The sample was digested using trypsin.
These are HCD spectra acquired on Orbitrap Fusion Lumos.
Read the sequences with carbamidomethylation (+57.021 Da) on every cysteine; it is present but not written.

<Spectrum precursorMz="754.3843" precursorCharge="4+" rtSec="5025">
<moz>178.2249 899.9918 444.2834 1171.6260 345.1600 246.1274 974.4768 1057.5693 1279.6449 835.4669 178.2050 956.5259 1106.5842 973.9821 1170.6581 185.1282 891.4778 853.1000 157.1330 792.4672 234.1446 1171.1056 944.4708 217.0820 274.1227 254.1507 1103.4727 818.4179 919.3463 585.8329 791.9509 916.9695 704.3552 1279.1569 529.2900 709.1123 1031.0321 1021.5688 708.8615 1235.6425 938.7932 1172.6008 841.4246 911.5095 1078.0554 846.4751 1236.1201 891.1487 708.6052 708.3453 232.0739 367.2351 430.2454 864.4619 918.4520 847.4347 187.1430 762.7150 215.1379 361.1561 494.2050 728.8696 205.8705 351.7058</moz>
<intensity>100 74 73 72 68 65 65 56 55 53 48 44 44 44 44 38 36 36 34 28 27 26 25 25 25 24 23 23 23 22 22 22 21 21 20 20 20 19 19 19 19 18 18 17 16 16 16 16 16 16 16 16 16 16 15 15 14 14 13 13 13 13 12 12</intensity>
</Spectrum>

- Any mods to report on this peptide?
  Yes, the peptide carries a diglycine remnant of ubiquitin on K15.

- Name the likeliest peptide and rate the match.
  #1 LACLSEEGNEIESGK(gg)IIFSEHLPLSK - 0.99

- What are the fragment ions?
    157.13 a2
  185.13 b2
  217.08 SE internal
  232.07 AC internal
  234.14 y2
  246.13 CL-CO internal
  274.12 CL internal
  345.16 b3
  361.16 CLS internal
  444.28 y4
  529.29 y9++
  585.83 y10++
  791.95 y13++
  835.47 y14++
  853.10 y22+++
  891.48 y15-NH3++
  899.99 y15++
  956.53 y16++
  1057.57 y9
  1103.47 b10
  1106.58 y19++
  1170.66 y10
  1171.11 y20++
  1235.64 y21++
  1279.16 y22++

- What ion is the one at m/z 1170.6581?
  mz=1170.6581; ion=y10; description=the last 10 residues (IFSEHLPLSK), charge 1+

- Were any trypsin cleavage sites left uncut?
  Zero missed sites.